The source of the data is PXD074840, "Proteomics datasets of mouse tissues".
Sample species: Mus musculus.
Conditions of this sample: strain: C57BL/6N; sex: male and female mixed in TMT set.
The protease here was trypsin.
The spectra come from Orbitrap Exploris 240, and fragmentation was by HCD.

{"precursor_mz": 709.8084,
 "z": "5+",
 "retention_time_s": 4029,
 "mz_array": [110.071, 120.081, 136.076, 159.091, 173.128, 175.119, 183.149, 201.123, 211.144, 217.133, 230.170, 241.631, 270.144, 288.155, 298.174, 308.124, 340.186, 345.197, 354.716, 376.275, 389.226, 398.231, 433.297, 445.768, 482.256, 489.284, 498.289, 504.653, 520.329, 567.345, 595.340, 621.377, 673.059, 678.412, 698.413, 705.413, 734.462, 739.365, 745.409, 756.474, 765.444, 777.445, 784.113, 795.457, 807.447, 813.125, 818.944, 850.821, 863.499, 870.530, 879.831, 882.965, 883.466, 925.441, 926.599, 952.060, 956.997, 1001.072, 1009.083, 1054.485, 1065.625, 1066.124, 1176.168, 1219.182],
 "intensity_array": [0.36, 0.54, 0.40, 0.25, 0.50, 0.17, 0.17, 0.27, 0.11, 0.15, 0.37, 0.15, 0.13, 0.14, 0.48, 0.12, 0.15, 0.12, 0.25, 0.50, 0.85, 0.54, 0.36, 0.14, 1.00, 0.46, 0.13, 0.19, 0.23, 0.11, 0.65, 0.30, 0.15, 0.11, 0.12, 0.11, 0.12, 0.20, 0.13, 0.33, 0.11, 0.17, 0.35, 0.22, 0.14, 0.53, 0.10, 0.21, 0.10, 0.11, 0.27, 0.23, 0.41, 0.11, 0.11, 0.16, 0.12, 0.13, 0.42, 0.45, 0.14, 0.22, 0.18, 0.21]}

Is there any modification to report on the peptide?
Yes, this peptide carries a TMT 6/10/11-plex tag on the N-terminus, a TMT 6/10/11-plex tag on K17 and a TMT 6/10/11-plex tag on K22.

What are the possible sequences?
1. [TMT6plex]-DHLLSISLSGYINYLDK[TMT6plex]NNPSK[TMT6plex]PLR: almost certain

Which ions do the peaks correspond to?
110.071 H immonium
136.076 Y immonium
173.128 internal LS-CO
175.119 y1
183.149 internal PL-CO
201.123 internal LS
211.144 internal PL
230.170 tag ion
241.631 b2 2+
270.144 internal SIS-H2O
288.155 internal SIS
298.174 b3 2+
308.124 internal SGY
345.197 b1
354.716 b4 2+
389.226 b5-H2O 2+
398.231 b5 2+
445.768 b6-H2O 2+
482.256 b2
489.284 b7-H2O 2+
498.289 b7 2+
504.653 y9 3+
567.345 a3
595.340 b3
673.059 y13 3+
756.474 y9 2+
777.445 b5-H2O
784.113 y16 3+
795.457 b5
813.125 y17 3+
850.821 y18 3+
870.530 y11 2+
879.831 y19 3+
926.599 y6
952.060 y12 2+
1009.083 y13 2+
1065.625 y14 2+
1066.124 y14 2+ M+1
1219.182 y17 2+

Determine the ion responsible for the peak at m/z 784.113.
The peak at m/z 784.113 is the ion y16 3+, which here means the last 16 residues (GYINYLDKNNPSKPLR), charge 3+.

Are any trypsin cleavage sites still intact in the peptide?
Yes: after K17 (1 in all).

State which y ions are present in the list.
y1, y6, y9, y11, y12, y13, y14, y16, y17, y18 and y19.